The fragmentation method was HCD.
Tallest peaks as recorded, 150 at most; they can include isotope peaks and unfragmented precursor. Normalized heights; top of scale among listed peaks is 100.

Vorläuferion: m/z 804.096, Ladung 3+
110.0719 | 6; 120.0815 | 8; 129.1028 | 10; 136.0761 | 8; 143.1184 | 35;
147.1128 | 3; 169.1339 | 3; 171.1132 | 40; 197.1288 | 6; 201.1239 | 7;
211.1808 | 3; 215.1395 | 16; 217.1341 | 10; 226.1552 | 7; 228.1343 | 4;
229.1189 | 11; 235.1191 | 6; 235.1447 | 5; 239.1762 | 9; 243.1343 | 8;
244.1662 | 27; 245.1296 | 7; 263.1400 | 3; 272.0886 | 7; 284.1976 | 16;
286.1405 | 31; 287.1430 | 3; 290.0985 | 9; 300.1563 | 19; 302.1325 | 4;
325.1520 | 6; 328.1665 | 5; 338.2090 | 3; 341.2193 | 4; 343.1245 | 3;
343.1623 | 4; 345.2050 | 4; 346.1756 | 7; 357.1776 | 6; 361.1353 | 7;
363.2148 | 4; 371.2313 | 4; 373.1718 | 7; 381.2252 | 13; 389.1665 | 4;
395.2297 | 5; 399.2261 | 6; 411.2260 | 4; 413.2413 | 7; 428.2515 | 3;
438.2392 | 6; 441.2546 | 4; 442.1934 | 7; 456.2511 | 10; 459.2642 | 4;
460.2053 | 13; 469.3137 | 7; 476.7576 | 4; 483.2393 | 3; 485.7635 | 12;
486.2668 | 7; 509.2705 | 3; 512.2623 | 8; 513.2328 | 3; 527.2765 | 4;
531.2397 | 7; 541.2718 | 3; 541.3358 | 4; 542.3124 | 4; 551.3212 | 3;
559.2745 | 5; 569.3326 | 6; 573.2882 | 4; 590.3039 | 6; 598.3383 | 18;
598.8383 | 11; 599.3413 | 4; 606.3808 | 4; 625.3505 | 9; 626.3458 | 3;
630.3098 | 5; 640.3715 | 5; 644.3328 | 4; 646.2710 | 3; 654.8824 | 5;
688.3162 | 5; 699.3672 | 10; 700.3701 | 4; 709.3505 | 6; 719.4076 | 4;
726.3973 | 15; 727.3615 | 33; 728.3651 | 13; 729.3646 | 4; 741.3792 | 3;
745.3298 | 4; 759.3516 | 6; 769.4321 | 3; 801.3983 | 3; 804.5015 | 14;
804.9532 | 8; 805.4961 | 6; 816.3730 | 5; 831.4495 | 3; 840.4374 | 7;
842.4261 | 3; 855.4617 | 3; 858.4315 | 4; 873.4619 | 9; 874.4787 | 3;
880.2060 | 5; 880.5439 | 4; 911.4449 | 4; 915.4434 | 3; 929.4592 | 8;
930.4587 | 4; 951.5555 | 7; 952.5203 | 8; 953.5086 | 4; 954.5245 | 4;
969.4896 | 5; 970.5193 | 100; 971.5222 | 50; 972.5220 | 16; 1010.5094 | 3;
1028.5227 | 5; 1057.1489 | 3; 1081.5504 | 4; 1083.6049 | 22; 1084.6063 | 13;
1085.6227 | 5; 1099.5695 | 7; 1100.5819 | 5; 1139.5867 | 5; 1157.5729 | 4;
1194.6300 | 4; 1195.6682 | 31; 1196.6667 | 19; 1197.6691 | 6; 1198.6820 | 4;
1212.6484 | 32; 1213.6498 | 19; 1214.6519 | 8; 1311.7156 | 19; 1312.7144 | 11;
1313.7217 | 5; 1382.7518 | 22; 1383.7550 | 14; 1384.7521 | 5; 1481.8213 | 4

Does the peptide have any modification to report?
The answer is no.

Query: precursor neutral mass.
The neutral mass is 2409.266 Da, from (m/z − 1.00728) × 3.

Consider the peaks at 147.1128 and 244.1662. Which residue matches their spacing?
It works out to 97.0534, which fits proline (P) (residue mass 97.0528).

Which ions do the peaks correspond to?
110.0719 is imm H; 120.0815 is imm F; 129.1028 is y1-H2O+; 143.1184 is a2+; 147.1128 is y1+; 171.1132 is b2+; 197.1288 is internal TL-H2O; 201.1239 is internal DL-CO; 215.1395 is internal TL; 217.1341 is internal PF-CO; 226.1552 is y2-H2O+; 229.1189 is internal DL; 235.1191 is internal HP; 243.1343 is internal EL; 244.1662 is y2+; 245.1296 is internal PF; 272.0886 is internal SSD-H2O; 284.1976 is b3+; 286.1405 is internal LGD; 287.1430 is internal LGD isotope; 290.0985 is internal SSD; 300.1563 is internal DLA; 328.1665 is internal PFT-H2O; 341.2193 is b4+; 346.1756 is internal PFT; 357.1776 is internal GDLA; 361.1353 is internal ASSD; 363.2148 is y3-H2O+; 373.1718 is internal SDVA; 381.2252 is y3+; 389.1665 is internal SSDV; 399.2261 is internal LLGD; 413.2413 is internal AVEL; 428.2515 is a5+; 438.2392 is b5-H2O+; 456.2511 is b5+; 459.2642 is internal LPFT; 476.7576 is y8-H2O++; 483.2393 is internal TLMH; 485.7635 is y8++; 486.2668 is y8++ isotope; 512.2623 is y4+; 541.3358 is a6+; 551.3212 is b6-H2O+; 569.3326 is b6+; 590.3039 is internal PFTLM; 625.3505 is y5+; 640.3715 is b7+; 726.3973 is y6+; 727.3615 is internal PFTLMH; 728.3651 is internal PFTLMH isotope; 729.3646 is internal PFTLMH 2nd isotope; 855.4617 is y7-H2O+; 873.4619 is y7+; 911.4449 is b10-H2O+; 929.4592 is b10+; 930.4587 is b10+ isotope; 970.5193 is y8+; 971.5222 is y8+ isotope; 972.5220 is y8+ 2nd isotope; 1010.5094 is b11-H2O+; 1028.5227 is b11+; 1081.5504 is b12-H2O+; 1083.6049 is y9+; 1084.6063 is y9+ isotope; 1099.5695 is b12+; 1100.5819 is b12+ isotope; 1194.6300 is y10-H2O+; 1212.6484 is y10+; 1213.6498 is y10+ isotope; 1214.6519 is y10+ 2nd isotope; 1311.7156 is y11+; 1312.7144 is y11+ isotope; 1313.7217 is y11+ 2nd isotope; 1382.7518 is y12+; 1383.7550 is y12+ isotope; 1384.7521 is y12+ 2nd isotope; 1481.8213 is y13+

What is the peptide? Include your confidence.
1. GLLGDLASSDVAVELPFTLMHPK, confident